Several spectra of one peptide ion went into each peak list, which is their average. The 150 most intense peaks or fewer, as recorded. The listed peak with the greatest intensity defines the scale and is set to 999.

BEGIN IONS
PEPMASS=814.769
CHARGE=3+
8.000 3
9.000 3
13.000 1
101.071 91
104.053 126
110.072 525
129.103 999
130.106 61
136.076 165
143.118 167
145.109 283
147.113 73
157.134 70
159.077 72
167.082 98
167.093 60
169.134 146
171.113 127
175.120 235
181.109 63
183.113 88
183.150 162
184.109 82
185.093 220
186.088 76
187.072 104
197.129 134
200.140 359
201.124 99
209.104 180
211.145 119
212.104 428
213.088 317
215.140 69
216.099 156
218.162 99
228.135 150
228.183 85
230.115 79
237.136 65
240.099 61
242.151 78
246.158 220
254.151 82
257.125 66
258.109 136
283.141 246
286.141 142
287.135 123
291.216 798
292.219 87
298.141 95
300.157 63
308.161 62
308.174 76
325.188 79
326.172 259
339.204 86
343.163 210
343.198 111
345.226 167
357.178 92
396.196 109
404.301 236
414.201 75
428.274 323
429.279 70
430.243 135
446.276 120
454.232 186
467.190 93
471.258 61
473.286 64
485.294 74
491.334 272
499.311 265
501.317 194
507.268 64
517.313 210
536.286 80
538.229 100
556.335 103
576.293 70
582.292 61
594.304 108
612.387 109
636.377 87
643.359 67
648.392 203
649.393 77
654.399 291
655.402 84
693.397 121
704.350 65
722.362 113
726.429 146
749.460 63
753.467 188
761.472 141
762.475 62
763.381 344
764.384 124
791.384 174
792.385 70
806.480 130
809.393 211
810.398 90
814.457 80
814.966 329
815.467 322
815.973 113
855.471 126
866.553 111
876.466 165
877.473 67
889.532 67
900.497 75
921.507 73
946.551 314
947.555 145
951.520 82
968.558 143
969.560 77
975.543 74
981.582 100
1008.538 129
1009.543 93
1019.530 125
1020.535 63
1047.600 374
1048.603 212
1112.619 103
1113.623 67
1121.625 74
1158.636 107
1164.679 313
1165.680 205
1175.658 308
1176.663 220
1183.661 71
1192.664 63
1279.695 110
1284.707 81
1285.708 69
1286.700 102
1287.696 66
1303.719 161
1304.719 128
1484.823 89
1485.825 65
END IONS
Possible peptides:
1. (+144.10)-NTFSQSPLMQPVLENPNLLR (confidence 90%)
PTMs: an iTRAQ 4-plex tag on the N-terminus; Calculated mass: 2441.2859 Da; Matched intensity: 14%
Fragment annotation:
101.071: immonium Q
104.053: immonium M
145.109: whole tag
175.120: y1
507.268: b3
576.293: b4-H2O
594.304: b4
612.387: y5
704.350: b5-H2O
722.362: b5
726.429: y6
791.384: b6-H2O
792.385: b6-H2O 13C
809.393: b6
810.398: b6 13C
855.471: y7
968.558: y8
969.560: y8 13C
1019.530: b8
1020.535: b8 13C
1164.679: y10
1165.680: y10 13C

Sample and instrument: The sample was sourced from Plasmodium falciparum. Tandem mass spectra were obtained by HCD.